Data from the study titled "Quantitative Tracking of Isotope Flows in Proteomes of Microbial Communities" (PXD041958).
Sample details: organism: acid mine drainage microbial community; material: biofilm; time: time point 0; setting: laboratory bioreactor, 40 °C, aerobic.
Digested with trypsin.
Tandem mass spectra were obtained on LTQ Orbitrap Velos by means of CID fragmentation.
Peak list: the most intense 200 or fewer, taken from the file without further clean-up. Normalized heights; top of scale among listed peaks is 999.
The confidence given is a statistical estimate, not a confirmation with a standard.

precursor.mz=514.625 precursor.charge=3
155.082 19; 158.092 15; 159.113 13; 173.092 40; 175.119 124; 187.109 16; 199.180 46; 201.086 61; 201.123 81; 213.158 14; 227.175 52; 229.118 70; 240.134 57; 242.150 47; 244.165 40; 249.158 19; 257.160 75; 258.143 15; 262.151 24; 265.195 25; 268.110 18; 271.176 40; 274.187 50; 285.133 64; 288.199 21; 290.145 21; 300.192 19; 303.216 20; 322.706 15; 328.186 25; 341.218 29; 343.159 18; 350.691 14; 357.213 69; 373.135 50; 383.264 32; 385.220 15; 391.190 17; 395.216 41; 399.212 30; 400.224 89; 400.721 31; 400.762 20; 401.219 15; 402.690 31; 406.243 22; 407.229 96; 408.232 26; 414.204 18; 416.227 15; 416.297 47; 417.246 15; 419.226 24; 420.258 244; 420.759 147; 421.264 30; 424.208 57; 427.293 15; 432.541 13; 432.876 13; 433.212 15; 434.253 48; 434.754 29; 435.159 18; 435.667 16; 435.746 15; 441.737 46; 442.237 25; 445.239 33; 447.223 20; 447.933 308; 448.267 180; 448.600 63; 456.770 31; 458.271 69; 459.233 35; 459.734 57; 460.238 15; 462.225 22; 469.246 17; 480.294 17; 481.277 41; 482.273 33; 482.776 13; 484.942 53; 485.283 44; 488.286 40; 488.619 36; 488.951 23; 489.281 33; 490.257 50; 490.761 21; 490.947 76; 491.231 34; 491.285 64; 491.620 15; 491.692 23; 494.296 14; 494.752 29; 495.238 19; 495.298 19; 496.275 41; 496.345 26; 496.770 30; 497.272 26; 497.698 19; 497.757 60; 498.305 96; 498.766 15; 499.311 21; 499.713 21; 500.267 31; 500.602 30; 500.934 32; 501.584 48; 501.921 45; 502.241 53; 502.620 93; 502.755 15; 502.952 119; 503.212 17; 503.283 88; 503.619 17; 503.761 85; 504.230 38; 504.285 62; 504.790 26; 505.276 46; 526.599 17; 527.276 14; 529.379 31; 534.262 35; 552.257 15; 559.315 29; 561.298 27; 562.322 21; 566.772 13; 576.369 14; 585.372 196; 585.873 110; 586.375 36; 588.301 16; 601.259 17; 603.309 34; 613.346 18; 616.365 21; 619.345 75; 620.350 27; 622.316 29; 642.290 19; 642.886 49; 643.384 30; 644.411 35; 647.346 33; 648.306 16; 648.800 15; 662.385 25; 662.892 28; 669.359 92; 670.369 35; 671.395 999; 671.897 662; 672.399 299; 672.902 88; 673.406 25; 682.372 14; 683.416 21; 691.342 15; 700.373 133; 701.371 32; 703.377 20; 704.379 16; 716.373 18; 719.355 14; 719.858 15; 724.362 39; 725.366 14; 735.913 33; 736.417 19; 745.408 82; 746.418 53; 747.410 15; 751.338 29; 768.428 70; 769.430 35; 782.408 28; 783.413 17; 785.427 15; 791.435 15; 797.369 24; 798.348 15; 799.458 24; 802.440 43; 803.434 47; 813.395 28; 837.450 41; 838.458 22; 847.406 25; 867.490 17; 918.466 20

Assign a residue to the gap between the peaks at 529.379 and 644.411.
The distance between the peaks is 115.032, which fits the residue mass of asparagine (N) with deamidation, 115.027.

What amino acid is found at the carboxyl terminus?
R = arginine.

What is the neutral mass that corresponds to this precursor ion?
Evaluating 3 × (m/z − 1.00728) gives 1540.853 Da.

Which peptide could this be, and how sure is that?
AEGDQKIGVN(+0.98)IIKR
Certainty: 95%

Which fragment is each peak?
ion	m/z
y1 +R	175.119
y2 +K	303.216
y3 +I	416.297
y4 +I	529.379
y4 2+	265.195
y5 +N(+0.98)	644.411
y5 2+	322.706
y10 2+	585.372
y11 2+ +D	642.886
y12 2+ +G	671.395
y12 3+	447.933
y13 2+ +E	735.913
y13 3+	490.947
b2 +AE	201.086
b4 +GD	373.135
y1-NH3	158.092
y12-H2O 2+	662.385
b7-H2O	724.362
a2	173.092
VN(+0.98)I internal	328.186
y12 3+ iso1	448.267
y12 3+ iso2	448.600
y13 3+ iso1	491.285
y13 3+ iso2	491.620
y10 2+ iso1	585.873
y10 2+ iso2	586.375
y11 2+ iso1	643.384
y12-H2O 2+ iso1	662.892
y12 2+ iso1	671.897
y12 2+ iso2	672.399
y12 2+ iso3	672.902
b7-H2O iso1	725.366
y13 2+ iso1	736.417